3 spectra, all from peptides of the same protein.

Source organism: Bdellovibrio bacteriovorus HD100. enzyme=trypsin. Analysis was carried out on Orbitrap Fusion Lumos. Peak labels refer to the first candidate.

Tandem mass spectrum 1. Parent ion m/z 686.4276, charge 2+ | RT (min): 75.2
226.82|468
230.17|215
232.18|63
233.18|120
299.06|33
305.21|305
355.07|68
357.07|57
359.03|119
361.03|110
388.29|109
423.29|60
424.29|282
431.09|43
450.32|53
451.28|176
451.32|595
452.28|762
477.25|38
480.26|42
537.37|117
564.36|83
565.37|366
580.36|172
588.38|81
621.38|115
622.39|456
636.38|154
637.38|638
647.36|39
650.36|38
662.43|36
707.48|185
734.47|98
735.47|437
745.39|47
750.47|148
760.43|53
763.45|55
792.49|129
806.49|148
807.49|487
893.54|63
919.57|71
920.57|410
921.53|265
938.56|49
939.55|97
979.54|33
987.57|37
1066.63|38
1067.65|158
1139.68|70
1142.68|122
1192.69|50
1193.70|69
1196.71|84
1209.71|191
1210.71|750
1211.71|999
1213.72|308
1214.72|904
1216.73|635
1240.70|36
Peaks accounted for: 452.28 b1 | 637.38 y3 | 451.32 y1 | 807.49 y5 | 622.39 b3 | 735.47 b4 | 920.57 y6 | 565.37 b2 | 305.21 tag ion | 424.29 a1 | 921.53 b6 | 707.48 a4 | 580.36 y2 | 750.47 y4 | 792.49 b5 | 537.37 a2 | 893.54 a6
Leading candidate: (+304.21)-FLGIGEK(+304.21) [very high]

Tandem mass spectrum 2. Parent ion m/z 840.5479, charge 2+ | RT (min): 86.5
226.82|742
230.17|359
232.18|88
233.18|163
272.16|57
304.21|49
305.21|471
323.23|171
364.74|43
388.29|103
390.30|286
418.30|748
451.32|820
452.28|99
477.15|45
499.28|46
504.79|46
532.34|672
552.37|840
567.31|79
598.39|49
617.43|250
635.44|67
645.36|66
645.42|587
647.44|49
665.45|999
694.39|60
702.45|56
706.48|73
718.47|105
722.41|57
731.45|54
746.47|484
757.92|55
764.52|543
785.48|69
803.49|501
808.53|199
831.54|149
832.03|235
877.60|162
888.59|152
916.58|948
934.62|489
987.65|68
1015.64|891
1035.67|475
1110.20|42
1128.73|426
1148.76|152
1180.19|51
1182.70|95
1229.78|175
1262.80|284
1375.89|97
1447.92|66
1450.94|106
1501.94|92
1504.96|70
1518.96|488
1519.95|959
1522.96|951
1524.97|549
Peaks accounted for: 665.45 y3 | 916.58 b6 | 1015.64 b7 | 552.37 y2 | 451.32 y1 | 418.30 b1 | 532.34 b2 | 645.42 b3 | 764.52 y4 | 803.49 b5 | 934.62 y6 | 746.47 b4 | 1035.67 y7 | 305.21 tag ion | 1128.73 b8 | 390.30 a1 | 1262.80 y9 | 617.43 a3 | 832.03 parent-NH3²⁺ | 1229.78 b9 | 877.60 y5 | 1148.76 y8 | 888.59 a6 | 831.54 parent-H2O²⁺ | 718.47 a4 | 785.48 b5-H2O | 987.65 a7 | 272.16 int LTG | 647.44 y3-H2O
Leading candidate: (+304.21)-LNLTGLVLTK(+304.21) [very high]

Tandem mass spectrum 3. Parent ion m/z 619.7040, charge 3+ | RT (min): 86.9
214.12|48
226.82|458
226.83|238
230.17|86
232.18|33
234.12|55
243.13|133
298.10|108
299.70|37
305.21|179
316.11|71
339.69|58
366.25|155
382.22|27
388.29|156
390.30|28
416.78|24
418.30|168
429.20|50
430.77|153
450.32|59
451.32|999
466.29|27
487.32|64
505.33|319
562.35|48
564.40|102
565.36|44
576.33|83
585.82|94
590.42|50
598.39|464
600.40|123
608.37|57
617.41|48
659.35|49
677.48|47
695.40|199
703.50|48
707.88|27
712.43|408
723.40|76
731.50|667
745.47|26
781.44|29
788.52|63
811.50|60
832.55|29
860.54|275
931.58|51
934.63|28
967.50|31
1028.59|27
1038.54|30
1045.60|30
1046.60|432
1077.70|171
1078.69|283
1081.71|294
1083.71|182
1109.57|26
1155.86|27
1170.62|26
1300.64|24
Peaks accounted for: 451.32 y1 | 731.50 b4 | 598.39 y2 | 1046.60 b7 | 712.43 y3 | 505.33 b2 | 860.54 b5 | 695.40 y3-NH3 | 305.21 tag ion | 418.30 b1 | 243.13 int LE | 600.40 b3-H2O | 298.10 int EAD-H2O | 316.11 int EAD | 487.32 b2-H2O | 811.50 y4 | 931.58 b6 | 429.20 int LEAD | 590.42 a3 | 703.50 a4 | 214.12 int VN | 299.70 y2²⁺ | 832.55 a5 | 390.30 a1 | 1028.59 b7-H2O | 1109.57 y7-NH3
Leading candidate: (+304.21)-LSLLEADVNFK(+304.21) [very high]

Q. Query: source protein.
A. Signal recognition particle protein (srp54, Q6ML93).

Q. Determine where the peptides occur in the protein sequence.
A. LSLLEADVNFK (43-53), LNLTGLVLTK (246-255), FLGIGEK (278-284).

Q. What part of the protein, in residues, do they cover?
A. Coverage = 28/450 residues = 6%.